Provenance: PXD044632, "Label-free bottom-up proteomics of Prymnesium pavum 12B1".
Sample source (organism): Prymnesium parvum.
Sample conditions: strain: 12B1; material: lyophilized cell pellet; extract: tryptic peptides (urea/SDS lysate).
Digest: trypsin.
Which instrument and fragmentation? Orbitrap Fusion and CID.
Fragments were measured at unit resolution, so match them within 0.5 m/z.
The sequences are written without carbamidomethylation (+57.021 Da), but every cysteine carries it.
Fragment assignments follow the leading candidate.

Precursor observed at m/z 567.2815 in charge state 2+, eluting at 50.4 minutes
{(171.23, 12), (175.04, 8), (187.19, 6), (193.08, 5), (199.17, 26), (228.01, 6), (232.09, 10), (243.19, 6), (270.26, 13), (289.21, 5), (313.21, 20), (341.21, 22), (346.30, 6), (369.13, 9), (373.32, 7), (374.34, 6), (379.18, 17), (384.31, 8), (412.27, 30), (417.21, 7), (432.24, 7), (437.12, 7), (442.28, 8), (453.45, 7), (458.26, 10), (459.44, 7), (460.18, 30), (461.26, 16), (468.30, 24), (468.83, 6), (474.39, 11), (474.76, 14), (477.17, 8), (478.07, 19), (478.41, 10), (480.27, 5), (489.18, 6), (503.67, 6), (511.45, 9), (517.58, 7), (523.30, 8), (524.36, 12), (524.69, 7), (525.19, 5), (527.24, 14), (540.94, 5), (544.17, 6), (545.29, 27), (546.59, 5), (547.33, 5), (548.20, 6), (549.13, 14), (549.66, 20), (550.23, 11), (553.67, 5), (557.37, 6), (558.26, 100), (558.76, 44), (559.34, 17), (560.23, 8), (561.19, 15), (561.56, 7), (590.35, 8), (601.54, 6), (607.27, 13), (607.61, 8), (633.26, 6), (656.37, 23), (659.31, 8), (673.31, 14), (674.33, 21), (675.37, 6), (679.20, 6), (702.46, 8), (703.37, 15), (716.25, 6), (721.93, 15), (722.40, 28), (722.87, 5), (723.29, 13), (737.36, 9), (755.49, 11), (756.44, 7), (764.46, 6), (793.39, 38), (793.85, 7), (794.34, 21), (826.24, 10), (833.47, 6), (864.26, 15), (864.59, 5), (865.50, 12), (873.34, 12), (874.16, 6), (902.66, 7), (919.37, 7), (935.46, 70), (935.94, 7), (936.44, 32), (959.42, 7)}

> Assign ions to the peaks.
175.04: y1 +R | 232.09: y2 +G | 379.18: y3 +M(ox) | 478.41: y4 +V | 607.27: y5 +E | 722.40: y6 +D | 793.39: y7 +A | 864.26: y8 +A | 935.46: y9 +A | 468.30: y9^2 | 199.17: b2 +VV | 270.26: b3 +A | 341.21: b4 +A | 412.27: b5 +A | 527.24: b6 +D | 656.37: b7 +E | 755.49: b8 +V | 959.42: b10 +M(ox)G | 460.18: y4-H2O | 590.35: y5-NH3 | 737.36: b8-H2O | 171.23: a2 | 313.21: a4 | 384.31: a5 | 558.26: p-H2O^2

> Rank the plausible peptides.
VVAAADEVM(ox)GR
Confidence: 0.99
Other contenders: nothing close

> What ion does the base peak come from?
That's p-H2O^2 at m/z 558.26, in other words the whole peptide after loss of water.

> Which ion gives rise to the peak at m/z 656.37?
You are looking at b7 at m/z 656.37, which corresponds to the first 7 residues (VVAAADE), charge 1+.